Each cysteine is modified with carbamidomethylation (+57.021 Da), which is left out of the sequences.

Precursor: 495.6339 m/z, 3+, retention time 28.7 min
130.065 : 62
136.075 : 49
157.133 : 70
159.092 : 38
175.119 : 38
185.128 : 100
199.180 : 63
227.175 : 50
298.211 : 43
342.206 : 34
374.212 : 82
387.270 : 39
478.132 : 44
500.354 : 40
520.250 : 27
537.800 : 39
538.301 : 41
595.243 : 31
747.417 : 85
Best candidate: IALILDVPSM[+15.9949]LKR, probability 90%
Formula: C67H121N17O18S | Theoretical neutral mass: 1483.8796 Da | Precursor mass error: +0.2 ppm | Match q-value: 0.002 | Neutral mass: 1483.880 Da | Residues whose order the peaks leave open: I1-A2, L5-V7, P8-K12
Ions assigned: 175.12: y(1); 747.42: y(6); 374.21: y(6)²⁺; 537.80: y(9)²⁺; 185.13: b(2); 298.21: b(3); 157.13: a(2); 199.18: internal LI-CO; 227.18: internal LI; 538.30: y(9)²⁺ isotope

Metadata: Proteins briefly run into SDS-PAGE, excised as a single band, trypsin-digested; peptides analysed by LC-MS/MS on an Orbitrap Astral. Conditions of this sample: material: biological traces on historical clothing; extract: SDS-PAGE single band, trypsin digest. The protease used was trypsin. The experiment used Orbitrap Astral as its mass spectrometer.